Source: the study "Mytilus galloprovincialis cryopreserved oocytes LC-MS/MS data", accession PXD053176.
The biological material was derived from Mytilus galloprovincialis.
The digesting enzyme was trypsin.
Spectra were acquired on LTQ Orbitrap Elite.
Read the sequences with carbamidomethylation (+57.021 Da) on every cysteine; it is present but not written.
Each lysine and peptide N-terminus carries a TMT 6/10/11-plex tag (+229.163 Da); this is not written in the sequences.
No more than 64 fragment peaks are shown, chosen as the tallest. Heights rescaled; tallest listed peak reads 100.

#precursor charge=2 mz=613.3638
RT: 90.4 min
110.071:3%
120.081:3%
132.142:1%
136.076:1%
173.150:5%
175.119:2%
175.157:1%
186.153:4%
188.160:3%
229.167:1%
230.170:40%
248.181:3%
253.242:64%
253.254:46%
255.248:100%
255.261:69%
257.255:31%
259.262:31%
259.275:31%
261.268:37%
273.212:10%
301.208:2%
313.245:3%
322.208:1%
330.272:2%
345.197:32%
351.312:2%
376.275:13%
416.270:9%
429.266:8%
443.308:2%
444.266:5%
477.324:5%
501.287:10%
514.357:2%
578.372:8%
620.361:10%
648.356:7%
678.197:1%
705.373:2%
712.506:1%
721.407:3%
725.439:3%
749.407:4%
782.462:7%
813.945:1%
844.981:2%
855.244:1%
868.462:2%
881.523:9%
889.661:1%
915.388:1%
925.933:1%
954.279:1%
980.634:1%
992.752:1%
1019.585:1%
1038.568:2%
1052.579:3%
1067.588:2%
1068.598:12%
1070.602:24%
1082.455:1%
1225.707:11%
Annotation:
- Imm-F, 120.08
- tag ion, 230.17
- b1, 345.20
- y1, 376.28
- a2, 416.27
- b2, 444.27
- y2, 477.32
- b3, 501.29
- y3, 578.37
- a4, 620.36
- b4, 648.36
- a5, 721.41
- y4, 725.44
- b5, 749.41
- y5, 782.46
- y6, 881.52
Best candidate: N(+0.98)VGFTTK
Confidence: 99%
Close rivals: none
Modifications: deamidation on N1 | Elemental formula: C50[13C]8H94N10[15N]2O16 | Mass error: +0.9 ppm | Share of listed intensity explained: 24% | Backbone bonds with an ion: 6 of 6 | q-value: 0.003 | Order not fixed by the main ion series: none